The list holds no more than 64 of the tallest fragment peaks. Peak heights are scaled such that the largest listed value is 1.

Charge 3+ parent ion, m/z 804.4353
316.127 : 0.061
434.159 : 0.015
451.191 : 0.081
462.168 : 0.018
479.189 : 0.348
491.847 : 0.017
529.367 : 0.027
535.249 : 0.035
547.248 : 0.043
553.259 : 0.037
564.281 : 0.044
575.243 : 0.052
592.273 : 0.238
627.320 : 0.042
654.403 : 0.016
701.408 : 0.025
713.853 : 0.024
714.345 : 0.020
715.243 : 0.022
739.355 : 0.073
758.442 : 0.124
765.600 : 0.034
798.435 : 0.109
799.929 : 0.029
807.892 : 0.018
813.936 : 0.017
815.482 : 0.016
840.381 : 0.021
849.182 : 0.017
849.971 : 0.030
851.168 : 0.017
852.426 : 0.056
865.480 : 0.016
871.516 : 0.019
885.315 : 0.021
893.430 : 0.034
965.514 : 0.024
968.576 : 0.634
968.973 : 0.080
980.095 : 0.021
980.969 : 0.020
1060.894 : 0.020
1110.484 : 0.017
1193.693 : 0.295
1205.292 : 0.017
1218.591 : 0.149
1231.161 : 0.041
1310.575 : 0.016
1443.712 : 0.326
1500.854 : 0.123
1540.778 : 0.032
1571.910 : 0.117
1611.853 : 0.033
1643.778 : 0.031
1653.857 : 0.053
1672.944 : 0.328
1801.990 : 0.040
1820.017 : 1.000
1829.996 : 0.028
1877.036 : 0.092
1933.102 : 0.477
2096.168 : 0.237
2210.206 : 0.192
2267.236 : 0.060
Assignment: [+57.0215]-SGNYIFTAGHLPQPIGGDLIVGK
How sure: 70%
Observed mass: 2410.284 Da
Fragment matches:
316.127  b3+
462.168  b4-NH3+
479.189  b4+
529.367  y5+
553.259  b10++
564.281  a5+
575.243  b5-NH3+
592.273  b5+
701.408  y7+
713.853  b13-NH3++
739.355  b6+
758.442  y8+
798.435  prec-H2O+++
840.381  b7+
871.516  y9+
893.430  b8-H2O+
968.576  y10+
1193.693  y12+
1218.591  b11+
1443.712  b13+
1500.854  y15+
1540.778  b14+
1571.910  y16+
1653.857  b15+
1672.944  y17+
1801.990  y18-H2O+
1820.017  y18+
1933.102  y19+
2096.168  y20+
2210.206  y21+
2267.236  y22+

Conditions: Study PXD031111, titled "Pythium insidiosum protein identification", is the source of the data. The sample analysed here came from Pythium sp. PV So7. Protein digestion was performed with trypsin. Mass spectrometer: Bruker Daltonics micrOTOF series.